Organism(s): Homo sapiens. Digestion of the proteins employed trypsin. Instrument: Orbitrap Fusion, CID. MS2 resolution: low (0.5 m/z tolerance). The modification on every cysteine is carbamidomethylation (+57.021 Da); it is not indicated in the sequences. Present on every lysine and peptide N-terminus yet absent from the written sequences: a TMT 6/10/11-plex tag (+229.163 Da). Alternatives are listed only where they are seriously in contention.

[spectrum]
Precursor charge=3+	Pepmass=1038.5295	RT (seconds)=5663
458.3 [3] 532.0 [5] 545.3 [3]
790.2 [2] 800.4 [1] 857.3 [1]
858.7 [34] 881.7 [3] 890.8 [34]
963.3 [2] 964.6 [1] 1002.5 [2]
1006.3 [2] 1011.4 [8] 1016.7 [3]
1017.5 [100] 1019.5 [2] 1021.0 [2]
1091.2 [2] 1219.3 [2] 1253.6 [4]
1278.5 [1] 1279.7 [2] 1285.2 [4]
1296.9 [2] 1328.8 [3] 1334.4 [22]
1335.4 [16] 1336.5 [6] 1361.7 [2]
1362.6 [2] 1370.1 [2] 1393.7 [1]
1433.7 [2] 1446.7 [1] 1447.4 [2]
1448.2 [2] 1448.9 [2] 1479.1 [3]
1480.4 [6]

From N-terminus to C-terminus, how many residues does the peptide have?
21 amino acid residues.

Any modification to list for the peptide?
Yes, the peptide bears oxidation on M14.

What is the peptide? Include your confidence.
VESPGTYQQDPWAM(ox)TDEEKAK - near certain, 98%

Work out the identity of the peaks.
b2 458.3
y5^2+ 532.0
b3 545.3
y11^2+ 890.8
b16-18^2+ 1017.5
y18^2+ 1285.2
y19^2+ 1328.8
b10 or b19^2+ 1334.4